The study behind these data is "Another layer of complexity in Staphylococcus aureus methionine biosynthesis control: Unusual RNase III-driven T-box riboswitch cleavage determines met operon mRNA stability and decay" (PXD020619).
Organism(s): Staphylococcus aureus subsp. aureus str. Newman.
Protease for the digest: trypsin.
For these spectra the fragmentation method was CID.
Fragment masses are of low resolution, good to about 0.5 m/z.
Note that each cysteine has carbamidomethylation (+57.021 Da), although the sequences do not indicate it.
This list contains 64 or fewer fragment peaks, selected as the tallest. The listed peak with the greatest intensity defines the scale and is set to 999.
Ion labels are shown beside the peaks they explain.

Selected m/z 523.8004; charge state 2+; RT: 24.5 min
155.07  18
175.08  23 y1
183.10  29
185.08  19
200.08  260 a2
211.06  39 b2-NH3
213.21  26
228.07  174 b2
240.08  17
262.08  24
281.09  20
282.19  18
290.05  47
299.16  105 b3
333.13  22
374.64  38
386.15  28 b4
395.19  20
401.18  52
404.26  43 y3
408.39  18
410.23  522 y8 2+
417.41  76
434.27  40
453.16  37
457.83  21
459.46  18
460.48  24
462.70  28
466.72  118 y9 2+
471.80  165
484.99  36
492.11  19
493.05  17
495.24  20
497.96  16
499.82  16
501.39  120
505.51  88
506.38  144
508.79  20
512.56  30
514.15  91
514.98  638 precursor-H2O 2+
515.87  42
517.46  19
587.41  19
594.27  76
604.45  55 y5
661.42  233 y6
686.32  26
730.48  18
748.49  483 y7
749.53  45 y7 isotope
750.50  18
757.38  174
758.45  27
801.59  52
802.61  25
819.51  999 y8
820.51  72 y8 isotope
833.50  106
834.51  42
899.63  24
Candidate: NIASGSITKR - 0.99
Mods: none
Matched intensity: 65%
From protein: Phosphoribosylaminoimidazole-succinocarboxamide synthase (purC, A6QFS5)
Species: Staphylococcus aureus
Order not shown by the fragments: S6-I7, T8-K9